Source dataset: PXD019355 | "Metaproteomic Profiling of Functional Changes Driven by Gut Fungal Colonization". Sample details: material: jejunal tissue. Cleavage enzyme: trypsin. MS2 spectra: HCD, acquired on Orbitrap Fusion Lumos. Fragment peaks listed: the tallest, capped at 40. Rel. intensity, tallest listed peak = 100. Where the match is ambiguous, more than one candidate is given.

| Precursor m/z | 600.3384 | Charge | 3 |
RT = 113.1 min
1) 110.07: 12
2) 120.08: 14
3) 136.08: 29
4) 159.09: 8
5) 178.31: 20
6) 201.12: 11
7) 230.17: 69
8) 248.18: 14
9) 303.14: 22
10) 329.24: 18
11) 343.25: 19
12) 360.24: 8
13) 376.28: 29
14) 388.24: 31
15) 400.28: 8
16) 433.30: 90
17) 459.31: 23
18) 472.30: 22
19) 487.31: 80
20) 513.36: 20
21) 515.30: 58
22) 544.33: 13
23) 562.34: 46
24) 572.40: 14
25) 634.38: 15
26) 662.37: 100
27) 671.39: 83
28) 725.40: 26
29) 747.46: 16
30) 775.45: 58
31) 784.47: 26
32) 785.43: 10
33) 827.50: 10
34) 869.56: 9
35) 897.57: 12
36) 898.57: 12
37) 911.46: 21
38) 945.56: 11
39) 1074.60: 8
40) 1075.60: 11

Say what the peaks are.
  120.08 imm. F
  136.08 imm. Y
  230.17 whole tag
  376.28 y(1)
  433.30 y(2)
  487.31 a(3)
  515.30 b(3)
  544.33 y(3)-18
  562.34 y(3)
  634.38 a(4)
  662.37 b(4)
  725.40 y(4)
  747.46 a(5)
  775.45 b(5)
  911.46 y(6)
  945.56 b(7)
  1074.60 b(8)
  1075.60 b(8) isotope

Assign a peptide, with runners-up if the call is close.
{"[TMT6plex]-DGLFLIGEYEGK[TMT6plex]": "high, 99%"}